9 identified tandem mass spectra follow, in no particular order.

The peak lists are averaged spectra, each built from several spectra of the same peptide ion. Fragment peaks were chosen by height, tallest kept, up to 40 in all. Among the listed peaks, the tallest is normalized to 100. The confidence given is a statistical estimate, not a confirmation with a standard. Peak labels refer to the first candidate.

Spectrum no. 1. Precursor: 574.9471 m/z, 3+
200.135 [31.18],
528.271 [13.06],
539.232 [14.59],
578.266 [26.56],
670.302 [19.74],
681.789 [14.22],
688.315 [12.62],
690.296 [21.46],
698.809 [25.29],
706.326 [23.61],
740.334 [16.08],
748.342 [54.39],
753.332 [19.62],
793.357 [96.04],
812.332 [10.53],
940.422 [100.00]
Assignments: 940.422 is y7; 793.357 is y6; 748.342 is y12^2+; 200.135 is a2; 578.266 is y4; 698.809 is y11^2+; 706.326 is y5; 690.296 is y11-NH3^2+; 670.302 is b6; 539.232 is b5-NH3
Interpretation: NIVNDNIFSQYMHK
ID confidence: 99%
Bond coverage: 7 of 13

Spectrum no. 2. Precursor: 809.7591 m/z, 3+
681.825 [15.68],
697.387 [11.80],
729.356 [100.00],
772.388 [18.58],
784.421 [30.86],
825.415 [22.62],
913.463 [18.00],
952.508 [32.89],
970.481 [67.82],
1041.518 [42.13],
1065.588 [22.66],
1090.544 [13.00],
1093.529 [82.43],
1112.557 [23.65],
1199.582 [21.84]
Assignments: 729.356 is y14-H2O^2+; 1093.529 is y23^2+; 970.481 is y9; 1041.518 is y10; 952.508 is b11; 784.421 is y7; 1112.557 is y11; 1065.588 is b12; 1199.582 is y12; 913.463 is y8; 681.825 is y13^2+; 1090.544 is b23^2+; 697.387 is y6
Interpretation: LKPGGGGVNTAIYSAAGESLQHATK
ID confidence: 90%
Bond coverage: 11 of 24

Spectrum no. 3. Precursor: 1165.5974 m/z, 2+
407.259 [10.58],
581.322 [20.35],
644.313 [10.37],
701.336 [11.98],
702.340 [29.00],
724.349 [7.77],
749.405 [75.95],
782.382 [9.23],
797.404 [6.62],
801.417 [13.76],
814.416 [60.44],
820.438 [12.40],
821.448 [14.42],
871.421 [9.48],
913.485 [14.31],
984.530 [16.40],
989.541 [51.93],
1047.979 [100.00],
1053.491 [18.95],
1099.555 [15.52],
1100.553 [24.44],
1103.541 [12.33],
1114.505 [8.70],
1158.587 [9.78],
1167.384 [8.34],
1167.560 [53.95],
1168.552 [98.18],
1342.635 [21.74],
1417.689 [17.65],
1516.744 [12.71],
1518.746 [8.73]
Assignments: 749.405 is y7; 814.416 is b9; 1342.635 is b15; 581.322 is y5; 1417.689 is y15; 984.530 is b11; 1099.555 is b12; 913.485 is b10; 1516.744 is y16; 820.438 is y8; 1103.541 is y11; 701.336 is b8; 407.259 is y3; 644.313 is b7
Interpretation: LLSGGSEGIVADGADPAAPASSFIK
ID confidence: 99%
Bond coverage: 12 of 24

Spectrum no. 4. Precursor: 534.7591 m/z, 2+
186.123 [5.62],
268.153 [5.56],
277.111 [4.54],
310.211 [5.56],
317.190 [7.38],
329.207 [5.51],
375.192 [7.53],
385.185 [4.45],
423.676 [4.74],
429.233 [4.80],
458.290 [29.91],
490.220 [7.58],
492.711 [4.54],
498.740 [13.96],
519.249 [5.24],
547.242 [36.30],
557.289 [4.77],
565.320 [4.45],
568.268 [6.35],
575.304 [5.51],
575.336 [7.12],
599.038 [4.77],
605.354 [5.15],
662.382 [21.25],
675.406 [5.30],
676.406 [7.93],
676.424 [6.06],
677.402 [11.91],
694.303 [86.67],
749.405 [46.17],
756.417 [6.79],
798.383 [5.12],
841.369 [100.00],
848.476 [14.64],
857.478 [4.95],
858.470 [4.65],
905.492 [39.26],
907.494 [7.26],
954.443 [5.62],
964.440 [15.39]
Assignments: 841.369 is y7; 694.303 is y6; 547.242 is y5; 375.192 is b3; 317.190 is y3; 954.443 is y8
Interpretation: NLFFDDAAR
ID confidence: 99%
Bond coverage: 5 of 8

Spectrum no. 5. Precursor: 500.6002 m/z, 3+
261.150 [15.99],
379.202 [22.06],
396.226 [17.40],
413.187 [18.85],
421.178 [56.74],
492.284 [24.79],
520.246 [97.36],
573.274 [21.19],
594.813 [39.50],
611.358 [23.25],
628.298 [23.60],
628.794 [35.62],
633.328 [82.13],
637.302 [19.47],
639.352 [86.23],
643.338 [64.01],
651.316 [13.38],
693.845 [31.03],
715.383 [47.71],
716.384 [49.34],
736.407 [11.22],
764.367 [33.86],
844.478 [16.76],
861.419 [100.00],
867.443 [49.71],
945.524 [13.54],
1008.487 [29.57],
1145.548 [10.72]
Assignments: 861.419 is y7; 520.246 is y4; 639.352 is b5; 633.328 is y5; 421.178 is y3; 867.443 is b7; 628.794 is y10-NH3^2+; 764.367 is y6; 693.845 is y11^2+; 1008.487 is y8; 492.284 is b4; 611.358 is a5; 379.202 is internal LQH; 573.274 is y9^2+; 637.302 is y10^2+; 413.187 is internal QHF; 261.150 is y2; 736.407 is b6; 1145.548 is y9
Interpretation: LLQHFPMIVC[+57.0215]NK
ID confidence: 99%
Bond coverage: 10 of 11

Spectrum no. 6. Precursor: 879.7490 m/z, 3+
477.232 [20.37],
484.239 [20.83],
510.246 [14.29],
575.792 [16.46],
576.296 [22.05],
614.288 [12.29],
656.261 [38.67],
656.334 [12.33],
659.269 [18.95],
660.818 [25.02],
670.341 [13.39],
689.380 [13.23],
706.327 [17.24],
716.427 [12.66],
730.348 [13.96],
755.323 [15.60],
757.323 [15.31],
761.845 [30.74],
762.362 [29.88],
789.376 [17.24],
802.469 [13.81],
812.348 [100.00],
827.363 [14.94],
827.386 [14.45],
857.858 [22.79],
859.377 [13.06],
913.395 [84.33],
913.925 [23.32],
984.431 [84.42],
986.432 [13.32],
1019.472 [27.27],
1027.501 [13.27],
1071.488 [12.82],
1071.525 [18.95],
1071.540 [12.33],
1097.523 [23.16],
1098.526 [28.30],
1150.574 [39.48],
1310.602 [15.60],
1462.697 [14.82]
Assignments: 812.348 is y7; 984.431 is y9; 913.395 is y8; 1150.574 is b11; 656.261 is y5; 1098.526 is y10 13C; 1019.472 is b10-H2O; 1097.523 is y10; 484.239 is b5; 789.376 is b8; 755.323 is y6; 1310.602 is b12; 614.288 is b6-NH3
Interpretation: LGQGQFGTTFLC[+57.0215]TELATGVDYAC[+57.0215]K
ID confidence: 90%
Bond coverage: 10 of 23

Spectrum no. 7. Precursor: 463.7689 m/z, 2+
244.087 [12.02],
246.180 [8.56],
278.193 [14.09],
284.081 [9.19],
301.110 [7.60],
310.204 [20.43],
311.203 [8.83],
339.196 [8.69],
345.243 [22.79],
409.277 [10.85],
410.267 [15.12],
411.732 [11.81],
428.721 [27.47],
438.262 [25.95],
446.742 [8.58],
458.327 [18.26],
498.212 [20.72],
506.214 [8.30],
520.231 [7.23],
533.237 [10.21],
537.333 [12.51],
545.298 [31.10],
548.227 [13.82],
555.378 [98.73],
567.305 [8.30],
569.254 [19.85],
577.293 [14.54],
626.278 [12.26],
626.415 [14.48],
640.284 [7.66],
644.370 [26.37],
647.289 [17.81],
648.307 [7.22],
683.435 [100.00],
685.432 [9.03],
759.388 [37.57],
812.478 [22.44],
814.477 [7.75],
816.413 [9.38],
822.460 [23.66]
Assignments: 683.435 is y7; 555.378 is y5; 345.243 is y3; 812.478 is y8; 310.204 is internal PIV; 458.327 is y4; 626.415 is y6; 278.193 is y5^2+; 244.087 is b2; 409.277 is internal PIVV; 284.081 is b3-NH3; 311.203 is internal PIV 13C; 339.196 is internal GAPI; 246.180 is y2; 301.110 is b3
Interpretation: NEGAPIVVK
ID confidence: 99%
Bond coverage: 7 of 8

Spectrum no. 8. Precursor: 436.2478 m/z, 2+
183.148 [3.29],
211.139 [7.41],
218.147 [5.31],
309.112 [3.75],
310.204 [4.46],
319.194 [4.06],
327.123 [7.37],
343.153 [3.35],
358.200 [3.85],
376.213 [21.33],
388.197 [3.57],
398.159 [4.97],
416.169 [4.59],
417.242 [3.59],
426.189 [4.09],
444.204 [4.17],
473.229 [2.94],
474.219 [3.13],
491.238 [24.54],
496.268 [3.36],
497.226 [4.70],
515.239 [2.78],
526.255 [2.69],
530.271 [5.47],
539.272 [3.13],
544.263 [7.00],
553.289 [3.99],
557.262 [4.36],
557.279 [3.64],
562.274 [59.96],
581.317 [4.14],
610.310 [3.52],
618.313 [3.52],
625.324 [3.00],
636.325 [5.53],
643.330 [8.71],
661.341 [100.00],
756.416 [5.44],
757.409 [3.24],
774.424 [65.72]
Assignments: 661.341 is y7; 774.424 is y8; 562.274 is y6; 491.238 is y5; 376.213 is y4; 643.330 is y7-H2O; 211.139 is b2; 544.263 is y6-H2O; 636.325 is b7-H2O; 756.416 is y8-H2O; 218.147 is y2; 310.204 is b3; 319.194 is y3; 553.289 is b6; 358.200 is y4-H2O; 496.268 is b5; 343.153 is internal VADG; 183.148 is a2; 757.409 is y8-H2O 13C; 473.229 is y5-H2O
Interpretation: PLVADGTAK
ID confidence: 99%
Bond coverage: 7 of 8
Protein match: Inositol-tetrakisphosphate 1-kinase 1 (ITPK1, Q84Y01)
Organism: Zea mays

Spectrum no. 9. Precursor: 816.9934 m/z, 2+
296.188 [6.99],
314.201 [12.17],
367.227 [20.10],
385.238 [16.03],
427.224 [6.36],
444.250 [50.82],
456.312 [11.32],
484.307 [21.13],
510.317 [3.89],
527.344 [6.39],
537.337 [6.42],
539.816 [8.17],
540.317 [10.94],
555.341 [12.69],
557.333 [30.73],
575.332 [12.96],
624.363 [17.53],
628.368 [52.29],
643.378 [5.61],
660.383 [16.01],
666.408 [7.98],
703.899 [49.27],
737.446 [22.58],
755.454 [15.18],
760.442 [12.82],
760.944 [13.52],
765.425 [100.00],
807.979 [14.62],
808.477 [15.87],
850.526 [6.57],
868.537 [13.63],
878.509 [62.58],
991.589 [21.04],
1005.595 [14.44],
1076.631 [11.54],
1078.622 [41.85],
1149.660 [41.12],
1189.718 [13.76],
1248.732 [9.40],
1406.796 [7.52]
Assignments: 765.425 is y7; 878.509 is y8; 628.368 is y6; 444.250 is y4; 703.899 is y14^2+; 1078.622 is y10; 1149.660 is y11; 557.333 is y5; 737.446 is b8-H2O; 484.307 is b5; 991.589 is y9; 367.227 is b4-H2O; 624.363 is b7-H2O; 385.238 is b4; 660.383 is y13^2+; 808.477 is prec-H2O^2+ 13C; 755.454 is b8; 807.979 is prec-H2O^2+; 1005.595 is b10; 1189.718 is b12; 868.537 is b9; 760.944 is y15^2+ 13C; 575.332 is y11^2+; 760.442 is y15^2+; 555.341 is b6; 314.201 is b3; 1076.631 is b11; 456.312 is a5; 540.317 is y10^2+ 13C; 1248.732 is y12; 539.816 is y10^2+; 1406.796 is y14; 850.526 is b9-H2O; 537.337 is b6-H2O; 527.344 is a6; 427.224 is y4-NH3
Interpretation: LLSAVASLLHALPATR
ID confidence: 99%
Bond coverage: 12 of 15

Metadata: Biological source: Zea mays. Ion dissociation was performed by CID.